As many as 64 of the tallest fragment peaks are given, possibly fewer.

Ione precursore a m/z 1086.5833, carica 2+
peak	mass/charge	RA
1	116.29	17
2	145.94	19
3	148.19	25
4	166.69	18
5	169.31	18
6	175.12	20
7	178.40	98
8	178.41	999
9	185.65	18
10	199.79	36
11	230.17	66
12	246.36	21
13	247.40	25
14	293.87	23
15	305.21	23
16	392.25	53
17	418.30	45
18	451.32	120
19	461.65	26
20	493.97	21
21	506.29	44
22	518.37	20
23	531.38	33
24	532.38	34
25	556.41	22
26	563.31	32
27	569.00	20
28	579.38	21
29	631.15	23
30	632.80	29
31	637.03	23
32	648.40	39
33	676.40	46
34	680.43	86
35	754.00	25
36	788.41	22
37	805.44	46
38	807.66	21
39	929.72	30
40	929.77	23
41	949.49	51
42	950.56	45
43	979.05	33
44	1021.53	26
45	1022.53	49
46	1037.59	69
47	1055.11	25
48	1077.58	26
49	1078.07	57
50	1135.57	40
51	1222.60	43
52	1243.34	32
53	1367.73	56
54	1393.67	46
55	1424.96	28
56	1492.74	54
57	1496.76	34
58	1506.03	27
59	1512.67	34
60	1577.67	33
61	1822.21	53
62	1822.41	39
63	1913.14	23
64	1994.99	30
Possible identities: {"[TMTpro]-SNGLEGSWSGNVTQK[TMTpro]": "99%"}
Elemental formula: C81[13C]14H152N22[15N]4O31
Monoisotopic mass: 2171.1468 Da
Precursor mass error: +2.4 ppm
Cleavages seen: 12 of 14
Protein: Protein Jade-3 (JADE3, Q92613)
Position in protein: 666-680
Precursor neutral mass: 2171.152 Da
Residues the ladder does not order: G6-S7, G10-N11
Matched peaks: 305.21 whole tag; 392.25 b1; 451.32 y1; 506.29 b2; 563.31 b3; 579.38 y2; 648.40 a4; 676.40 b4; 680.43 y3; 788.41 b5-NH3; 805.44 b5; 949.49 b7; 950.56 y6; 1037.59 y7; 1077.58 precursor-H2O++; 1078.07 precursor-NH3++; 1135.57 b8; 1222.60 b9; 1367.73 y10; 1393.67 b11; 1492.74 b12; 1496.76 y11

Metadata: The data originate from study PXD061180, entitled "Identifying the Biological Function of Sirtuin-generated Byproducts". Organism of origin: Homo sapiens. Conditions of this sample: strain: HCT116; material: cell lysate; extract: soluble fraction after 48-58 °C heat gradient; multiplexed treatments: water control, O-acetyl-ADP-ribose, ADP-ribose, nicotinamide, NAD, AMP (1 mM each). Proteolysis was carried out with trypsin. How were the spectra acquired? On Orbitrap Fusion Lumos, using HCD.